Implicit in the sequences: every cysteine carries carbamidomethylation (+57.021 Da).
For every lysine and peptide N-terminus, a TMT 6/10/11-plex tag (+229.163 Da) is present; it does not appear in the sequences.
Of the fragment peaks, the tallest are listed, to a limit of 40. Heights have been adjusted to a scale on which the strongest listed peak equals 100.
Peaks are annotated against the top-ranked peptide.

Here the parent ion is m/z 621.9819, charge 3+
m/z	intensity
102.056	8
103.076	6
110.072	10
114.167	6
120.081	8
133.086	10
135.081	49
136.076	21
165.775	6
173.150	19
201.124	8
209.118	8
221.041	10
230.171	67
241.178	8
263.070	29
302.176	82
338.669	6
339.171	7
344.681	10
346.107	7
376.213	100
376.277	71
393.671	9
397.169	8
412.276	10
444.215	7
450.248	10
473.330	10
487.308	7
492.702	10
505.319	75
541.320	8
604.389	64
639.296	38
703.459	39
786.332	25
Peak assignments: 505.319 -> y2, 376.277 -> y1, 230.171 -> tag ion, 604.389 -> y3, 703.459 -> y4, 639.296 -> b3, 786.332 -> b4, 412.276 -> b2-H3PO4, 102.056 -> imm(E), 397.169 -> b1, 541.320 -> b3-H3PO4, 487.308 -> y2-H2O
Possible sequences: {"S(+79.97)IEM(+15.99)M(+15.99)DIVVEK": "near certain, 99%"}
PTMs: phosphorylation on S1, oxidation on M4 and oxidation on M5
Intensity explained: 48%
Bond coverage: 7 of 10
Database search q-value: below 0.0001
Species: Mus musculus
Measured neutral mass: 1862.924 Da
Order taken from the database: I2-E3, M5-I7

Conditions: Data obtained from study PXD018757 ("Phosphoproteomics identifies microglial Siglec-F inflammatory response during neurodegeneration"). Sample organism: Mus musculus. The sample: method: TMT labelled, phosphopeptide enrichment, LC-MS/MS. The peptides result from digestion with trypsin. MS/MS fragmentation: HCD.